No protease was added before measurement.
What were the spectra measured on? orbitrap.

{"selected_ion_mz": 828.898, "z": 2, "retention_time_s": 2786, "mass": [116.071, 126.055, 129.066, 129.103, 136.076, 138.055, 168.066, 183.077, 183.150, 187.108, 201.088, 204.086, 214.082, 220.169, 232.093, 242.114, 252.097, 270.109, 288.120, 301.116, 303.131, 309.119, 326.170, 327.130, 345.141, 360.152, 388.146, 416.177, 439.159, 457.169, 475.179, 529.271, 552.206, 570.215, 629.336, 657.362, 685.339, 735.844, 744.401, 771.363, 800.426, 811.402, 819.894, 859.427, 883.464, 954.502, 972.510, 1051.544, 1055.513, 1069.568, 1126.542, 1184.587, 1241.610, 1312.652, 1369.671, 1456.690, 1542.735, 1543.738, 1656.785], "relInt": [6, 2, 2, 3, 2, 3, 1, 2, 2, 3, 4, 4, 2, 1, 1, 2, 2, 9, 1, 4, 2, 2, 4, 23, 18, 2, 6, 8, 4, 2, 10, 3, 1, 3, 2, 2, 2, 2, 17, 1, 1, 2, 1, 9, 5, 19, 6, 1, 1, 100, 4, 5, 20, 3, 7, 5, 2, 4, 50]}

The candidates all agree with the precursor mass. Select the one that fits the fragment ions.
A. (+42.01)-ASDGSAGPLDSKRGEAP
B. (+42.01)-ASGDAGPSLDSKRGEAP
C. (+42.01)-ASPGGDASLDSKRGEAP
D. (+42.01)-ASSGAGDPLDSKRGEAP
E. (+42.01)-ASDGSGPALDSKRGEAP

D fits best. Matched fragment ions of the b and y series: 13 for A, 12 for B, 12 for C, 21 for D and 12 for E.

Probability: 99%
Identified fragments:
* 116.071 = y1
* 187.108 = y2
* 529.271 = y5
* 657.362 = y6
* 744.401 = y7
* 859.427 = y8
* 972.510 = y9
* 1069.568 = y10
* 1184.587 = y11
* 1241.610 = y12
* 1312.652 = y13
* 1369.671 = y14
* 685.339 = y14++
* 1456.690 = y15
* 1543.738 = y16
* 201.088 = b2
* 288.120 = b3
* 345.141 = b4
* 416.177 = b5
* 735.844 = b15++
* 771.363 = b16++
* 954.502 = y9-H2O
* 1051.544 = y10-H2O
* 183.077 = b2-H2O
* 270.109 = b3-H2O
* 327.130 = b4-H2O
* 570.215 = b7-H2O
* 819.894 = precursor-H2O++
* 1656.785 = precursor
* 129.066 = internal-GA
* 214.082 = internal-SSG-H2O
* 232.093 = internal-SSG
* 301.116 = internal-GAGD
* 303.131 = internal-SSGA
* 326.170 = internal-DPL